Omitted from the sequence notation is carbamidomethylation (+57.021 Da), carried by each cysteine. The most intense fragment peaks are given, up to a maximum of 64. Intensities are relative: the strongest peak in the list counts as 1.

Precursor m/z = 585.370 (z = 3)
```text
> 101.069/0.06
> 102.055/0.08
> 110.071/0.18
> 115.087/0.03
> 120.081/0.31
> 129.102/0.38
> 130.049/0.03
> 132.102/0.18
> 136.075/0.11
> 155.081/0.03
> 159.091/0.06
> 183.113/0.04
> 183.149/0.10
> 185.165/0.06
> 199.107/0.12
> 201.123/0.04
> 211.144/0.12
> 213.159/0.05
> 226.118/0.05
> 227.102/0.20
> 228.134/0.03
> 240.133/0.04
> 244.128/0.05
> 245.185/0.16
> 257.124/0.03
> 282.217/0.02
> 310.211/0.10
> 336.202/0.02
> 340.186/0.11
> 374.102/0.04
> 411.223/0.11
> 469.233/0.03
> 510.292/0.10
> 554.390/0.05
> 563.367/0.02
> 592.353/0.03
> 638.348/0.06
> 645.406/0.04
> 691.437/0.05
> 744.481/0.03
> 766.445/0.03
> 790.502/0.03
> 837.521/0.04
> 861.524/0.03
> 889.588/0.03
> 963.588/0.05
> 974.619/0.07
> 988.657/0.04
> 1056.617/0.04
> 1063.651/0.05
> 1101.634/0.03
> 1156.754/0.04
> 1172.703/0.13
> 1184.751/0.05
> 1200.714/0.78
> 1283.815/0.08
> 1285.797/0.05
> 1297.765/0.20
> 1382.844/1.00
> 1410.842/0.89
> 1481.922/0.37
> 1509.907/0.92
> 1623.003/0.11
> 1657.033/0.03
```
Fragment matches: 132.102: y1+ +L; 245.185: y2+ +L; 554.390: y5+ +PLV; 889.588: y8+ +VVH; 988.657: y9+ +V; 1657.033: y15+; 227.102: b2+ +PE; 340.186: b3+ +L; 411.223: b4+ +A; 510.292: b5+ +V; 638.348: b6+ +Q; 766.445: b7+ +K; 1063.651: b10+ +VVV; 1200.714: b11+ +H; 1297.765: b12+ +P; 1410.842: b13+ +L; 1509.907: b14+ +V; 1623.003: b15+ +L; 592.353: b11-NH3++; 199.107: a2+; 1382.844: a13+; 1481.922: a14+; 183.149: PL-CO internal; 185.165: LV-CO internal; 211.144: PL internal; 213.159: LV internal; 228.134: VQ internal; 310.211: PLV internal; 336.202: VVH internal; 102.055: imm E; 110.071: imm H
Candidate sequences:
1. PELAVQKVVVHPLVLL (near certain, 99%)
Theoretical neutral mass: 1753.0866 Da; Bonds covered: 14 of 15; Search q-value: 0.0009; Protein: 26S proteasome non-ATPase regulatory subunit 7 (Psmd7, P26516); Position in protein: 2-17

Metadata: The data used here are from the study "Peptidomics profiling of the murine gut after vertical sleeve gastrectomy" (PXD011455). Organism: Mus musculus. Sample details: extract: 80% acetonitrile supernatant, HLB solid phase extraction, reduced and alkylated peptides. Enzyme: none (no digestion step). Spectrometer: Q Exactive.